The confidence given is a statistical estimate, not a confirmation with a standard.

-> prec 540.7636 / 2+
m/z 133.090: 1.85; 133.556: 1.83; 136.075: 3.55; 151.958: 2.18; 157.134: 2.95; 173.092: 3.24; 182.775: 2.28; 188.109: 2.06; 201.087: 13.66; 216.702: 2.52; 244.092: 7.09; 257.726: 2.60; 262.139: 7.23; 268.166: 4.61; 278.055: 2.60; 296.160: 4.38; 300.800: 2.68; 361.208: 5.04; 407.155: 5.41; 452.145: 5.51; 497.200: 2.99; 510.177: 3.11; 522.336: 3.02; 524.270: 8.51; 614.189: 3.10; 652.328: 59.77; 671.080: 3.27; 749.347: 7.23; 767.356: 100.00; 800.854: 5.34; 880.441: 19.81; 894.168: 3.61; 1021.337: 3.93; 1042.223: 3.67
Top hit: EAIDGAYVDK
Estimated probability: 0.99
Chemical formula: C47H73N11O18
Precursor error: -0.8 ppm
Matched intensity: 79%
Bonds covered: 6 of 9
Organism: Arabidopsis thaliana
Measured neutral mass: 1079.513 Da
Residues whose order the peaks leave open: E1-A2, G5-A6, D9-K10
Ion assignments: {"262.14": "y2", "361.21": "y3", "524.27": "y4", "652.33": "y6", "767.36": "y7", "880.44": "y8", "201.09": "b2", "749.35": "y7-H2O", "296.16": "b3-H2O", "173.09": "a2", "244.09": "DGA internal", "407.16": "DGAY internal", "136.08": "imm(Y)"}

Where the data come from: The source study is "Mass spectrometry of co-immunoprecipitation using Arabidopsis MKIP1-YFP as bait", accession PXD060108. The sample derives from Arabidopsis thaliana. Sample details: strain: Col-0; extract: anti-YFP co-immunoprecipitate. Digestion of the proteins employed trypsin. Which instrument? Q Exactive. Where isotope peaks gave a fragment's charge, it was converted to its singly charged m/z.